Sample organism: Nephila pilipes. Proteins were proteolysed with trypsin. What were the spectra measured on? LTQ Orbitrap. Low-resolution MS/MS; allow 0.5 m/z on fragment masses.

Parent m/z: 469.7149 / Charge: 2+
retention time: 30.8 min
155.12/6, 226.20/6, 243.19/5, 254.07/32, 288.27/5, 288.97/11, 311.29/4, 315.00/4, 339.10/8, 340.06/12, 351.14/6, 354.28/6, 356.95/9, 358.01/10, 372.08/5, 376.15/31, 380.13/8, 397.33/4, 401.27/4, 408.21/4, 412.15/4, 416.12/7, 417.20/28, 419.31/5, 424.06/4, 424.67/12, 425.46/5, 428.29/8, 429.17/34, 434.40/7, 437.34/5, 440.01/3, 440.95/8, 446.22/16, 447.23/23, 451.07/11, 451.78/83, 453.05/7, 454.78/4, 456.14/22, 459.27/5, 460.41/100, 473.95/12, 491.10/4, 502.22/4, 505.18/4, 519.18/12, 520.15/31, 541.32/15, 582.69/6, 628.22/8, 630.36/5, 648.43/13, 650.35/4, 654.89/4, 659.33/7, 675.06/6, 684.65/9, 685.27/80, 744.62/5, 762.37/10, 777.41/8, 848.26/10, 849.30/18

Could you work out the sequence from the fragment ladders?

A neutral mass of 937.415 Da follows from the precursor at m/z 469.7149 with charge 2+.

y series, read from the C-terminus, starting from water plus a proton (19.018):
y? 351.14: +332.12 = a gap, left open
y? 408.21: +57.07 = G
y? 628.22: +220.01 = a mass that would fit G + Y
y? 685.27: +57.05 = G
Spacing between the final y ion and MH+: 253.15 = a mass that would fit P + R

With a proton (1.007) as the starting point, the b ladder from the N-terminus reads:
b2 155.12: +154.11 = a mass that would fit G + P
b3 254.07: +98.95 = V
b4 311.29: +57.22 = G
b5 473.95: +162.66 = Y
b? 762.37: +288.42 = a mass that would fit C(+57.02) + K/Q
b? 849.30: +86.93 = S
Whole peptide (MH+, less water) minus the last b ion: 71.11 = A

Between the cleavages of b 473.95 and y 408.21, by the precursor mass: 57.27 = G
Between the cleavages of b 762.37 and y 351.14, by the precursor mass: 174.08 = possibly S + S

Result: <gap 154.11>VGYGG<gap 174.08>SA, incomplete where a mass is shown.

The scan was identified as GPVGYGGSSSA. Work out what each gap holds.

154.11 = GP (calculated 154.074)
174.08 = SS (calculated 174.064)
Its calculated mass is 937.414 Da, and the precursor gives 937.415.

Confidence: very high
What each peak is: {"b2": 155.12, "a3": 226.20, "b3": 254.07, "b4": 311.29, "y4": 351.14, "y5": 408.21, "a5": 446.22, "b5-H2O": 456.14, "p-H2O(2+)": 460.41, "b5": 473.95, "y7": 628.22, "y8": 685.27, "b9": 762.37, "b10": 849.30}